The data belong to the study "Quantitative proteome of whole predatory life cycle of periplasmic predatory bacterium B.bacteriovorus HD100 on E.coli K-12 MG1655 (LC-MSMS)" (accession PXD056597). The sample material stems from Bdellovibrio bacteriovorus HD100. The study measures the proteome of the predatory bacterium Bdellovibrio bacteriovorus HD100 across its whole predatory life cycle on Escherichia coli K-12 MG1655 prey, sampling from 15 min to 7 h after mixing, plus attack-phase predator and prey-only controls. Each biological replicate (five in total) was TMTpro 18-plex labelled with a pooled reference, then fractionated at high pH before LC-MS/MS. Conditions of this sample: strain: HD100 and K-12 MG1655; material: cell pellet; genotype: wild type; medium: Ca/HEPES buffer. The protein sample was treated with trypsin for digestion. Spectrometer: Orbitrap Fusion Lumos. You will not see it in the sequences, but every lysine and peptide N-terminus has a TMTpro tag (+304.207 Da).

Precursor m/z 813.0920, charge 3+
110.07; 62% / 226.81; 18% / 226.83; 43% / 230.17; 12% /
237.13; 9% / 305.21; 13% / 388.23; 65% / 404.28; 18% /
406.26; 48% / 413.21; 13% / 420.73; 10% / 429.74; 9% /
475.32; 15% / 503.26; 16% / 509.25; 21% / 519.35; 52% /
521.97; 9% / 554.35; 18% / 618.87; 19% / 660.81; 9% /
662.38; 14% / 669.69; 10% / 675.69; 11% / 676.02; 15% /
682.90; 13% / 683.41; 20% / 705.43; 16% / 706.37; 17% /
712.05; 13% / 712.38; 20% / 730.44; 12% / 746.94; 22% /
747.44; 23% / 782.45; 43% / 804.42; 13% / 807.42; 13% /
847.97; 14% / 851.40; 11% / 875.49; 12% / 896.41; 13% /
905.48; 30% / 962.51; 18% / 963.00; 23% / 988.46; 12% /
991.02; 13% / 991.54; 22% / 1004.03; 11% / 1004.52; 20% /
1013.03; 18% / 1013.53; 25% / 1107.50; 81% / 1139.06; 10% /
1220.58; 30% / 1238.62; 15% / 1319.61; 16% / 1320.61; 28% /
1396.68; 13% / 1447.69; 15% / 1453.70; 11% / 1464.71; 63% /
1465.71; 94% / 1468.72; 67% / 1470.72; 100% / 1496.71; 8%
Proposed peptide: QKELEQQAMDNTHVGT (99%)
Calculated monoisotopic mass: 2436.2564 Da
Precursor mass error: -0.9 ppm
Bond coverage: 9 of 15
From protein: LysM domain-containing protein (Bd0063, Q6MRL4)
Protein positions: 444-459
Protein's organism: Bdellovibrio bacteriovorus
Annotated peaks: immonium H (110.07); b8^2 (782.45); b10^2 (905.48); b12^2 isotope (1013.53); b11^2 isotope (963.00); b7^2 isotope (747.44); b7^2 (746.94); b12-NH3^2 (1004.52); b6^2 isotope (683.41); b5^2 (618.87); b12^2 (1013.03); b11^2 (962.51); b4^2 (554.35); b9^2 (847.97); tag ion (305.21); b6^2 (682.90); y4 (413.21); p-NH3^3 (807.42); b12-H2O^2 (1004.03)
Further peaks fit a co-eluting peptide: TLPNYTEDNVR (2+, m/z 813.43): y3 (388.23); y4 (503.26); b2 (519.35); b4 (730.44); y7 (896.41); y9 (1107.50); y10 (1220.58); b8 (1238.62)